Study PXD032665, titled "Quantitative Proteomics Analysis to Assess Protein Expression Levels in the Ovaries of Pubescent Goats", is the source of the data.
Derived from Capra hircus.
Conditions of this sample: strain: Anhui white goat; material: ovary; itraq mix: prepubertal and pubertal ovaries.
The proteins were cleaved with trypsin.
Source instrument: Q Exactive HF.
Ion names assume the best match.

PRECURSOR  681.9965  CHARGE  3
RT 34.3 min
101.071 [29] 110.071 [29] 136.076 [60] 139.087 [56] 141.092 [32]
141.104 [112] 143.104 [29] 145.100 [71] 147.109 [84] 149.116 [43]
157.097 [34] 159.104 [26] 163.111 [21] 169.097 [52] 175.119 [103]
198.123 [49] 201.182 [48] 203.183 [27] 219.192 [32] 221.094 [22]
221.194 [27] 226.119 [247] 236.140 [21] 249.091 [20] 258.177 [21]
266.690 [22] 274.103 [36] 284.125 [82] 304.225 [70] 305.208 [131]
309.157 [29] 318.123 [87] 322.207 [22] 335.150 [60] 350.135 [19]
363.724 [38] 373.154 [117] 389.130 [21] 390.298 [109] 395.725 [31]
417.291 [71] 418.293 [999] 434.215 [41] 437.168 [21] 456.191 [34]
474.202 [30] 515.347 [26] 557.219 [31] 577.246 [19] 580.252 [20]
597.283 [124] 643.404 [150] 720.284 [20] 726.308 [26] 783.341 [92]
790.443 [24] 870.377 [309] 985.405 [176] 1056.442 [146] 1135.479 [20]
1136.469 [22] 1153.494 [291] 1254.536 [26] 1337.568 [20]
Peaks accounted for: y1 at 175.119; y2 at 335.150; y3 at 434.215; y4 at 597.283; y6 at 783.341; y7 at 870.377; y8 at 985.405; y9 at 1056.442; y10 at 1153.494; y10 2+ at 577.246; y11 at 1254.536; b1 at 418.293; b2 at 515.347; b3 at 643.404; b4 at 790.443; y2-NH3 at 318.123; y4-NH3 at 580.252; y10-H2O at 1135.479; y10-NH3 at 1136.469; a1 at 390.298; internal PA at 169.097; internal PQ-CO at 198.123; internal M(+15.99)T-CO at 221.094; internal PQ at 226.119; internal M(+15.99)T at 249.091; internal ADS at 274.103; internal PAD at 284.125; internal GEY at 350.135; internal PQM(+15.99) at 373.154; internal DSGE at 389.130; internal SGEY at 437.168; internal PQM(+15.99)T at 474.202; internal PADSGE at 557.219; imm. Q at 101.071; imm. Y at 136.076
Sequences that fit: {"(+304.21)-LPQM(+15.99)TPADSGEYVC(+57.02)R": "99%"}
Modifications: an iTRAQ 8-plex tag on the N-terminus, oxidation on M4 and carbamidomethylation on C14 | Formula: C79[13C]7H138N23[15N]O29S2 | Intensity explained: 75% | Cleavages seen: 13 of 14 | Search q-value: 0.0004